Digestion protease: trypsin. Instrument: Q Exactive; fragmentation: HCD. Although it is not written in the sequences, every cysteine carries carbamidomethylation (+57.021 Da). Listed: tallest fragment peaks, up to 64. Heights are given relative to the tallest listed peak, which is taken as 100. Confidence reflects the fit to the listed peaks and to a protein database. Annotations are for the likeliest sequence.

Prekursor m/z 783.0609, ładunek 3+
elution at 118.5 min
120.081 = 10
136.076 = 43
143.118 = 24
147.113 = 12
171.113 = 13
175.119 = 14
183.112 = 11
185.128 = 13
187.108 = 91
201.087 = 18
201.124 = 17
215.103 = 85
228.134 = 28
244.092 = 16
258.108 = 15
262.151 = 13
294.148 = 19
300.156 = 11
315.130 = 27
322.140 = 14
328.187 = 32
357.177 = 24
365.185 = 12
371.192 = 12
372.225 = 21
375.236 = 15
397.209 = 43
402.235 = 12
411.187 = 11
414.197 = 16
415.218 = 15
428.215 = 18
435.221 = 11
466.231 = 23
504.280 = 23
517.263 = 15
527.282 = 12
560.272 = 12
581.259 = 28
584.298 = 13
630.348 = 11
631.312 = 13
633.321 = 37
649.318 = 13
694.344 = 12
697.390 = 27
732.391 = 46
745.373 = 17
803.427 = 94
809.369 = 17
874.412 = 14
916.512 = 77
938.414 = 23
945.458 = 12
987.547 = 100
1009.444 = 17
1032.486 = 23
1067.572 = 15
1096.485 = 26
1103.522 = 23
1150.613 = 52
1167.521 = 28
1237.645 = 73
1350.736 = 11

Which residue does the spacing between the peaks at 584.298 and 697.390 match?
A difference of 113.092 is observed; it matches leucine or isoleucine (L/I), residue mass 113.084.

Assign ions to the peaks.
y(1)	147.113
y(2)	294.148
y(3)	365.185
y(4)	466.231
y(5)	581.259
y(6)	694.344
y(7)	809.369
y(8)	938.414
y(9)	1009.444
y(10)	1096.485
y(11)	1167.521
b(2)	228.134
b(3)	357.177
b(4)	428.215
b(5)	527.282
b(6)	584.298
b(7)	697.390
b(11)	1067.572
y(4)-CH4SO	402.235
y(5)-CH4SO	517.263
y(6)-CH4SO	630.348
y(7)-CH4SO	745.373
y(8)-CH4SO	874.412
y(9)-CH4SO	945.458
y(10)-CH4SO	1032.486
y(11)-CH4SO	1103.522
b(4)-NH3	411.187
internal AEG	258.108
internal EAV	300.156
internal NEA	315.130
internal LAEG	371.192
internal NEAV	414.197

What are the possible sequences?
{"INEAVGILAEGIASAEDIDTAM[+15.9949]K": "99%"}

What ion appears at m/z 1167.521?
Peak at m/z 1167.521, assigned y(11): the last 11 residues (ASAEDIDTAMK), charge 1+.

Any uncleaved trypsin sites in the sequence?
The peptide contains none.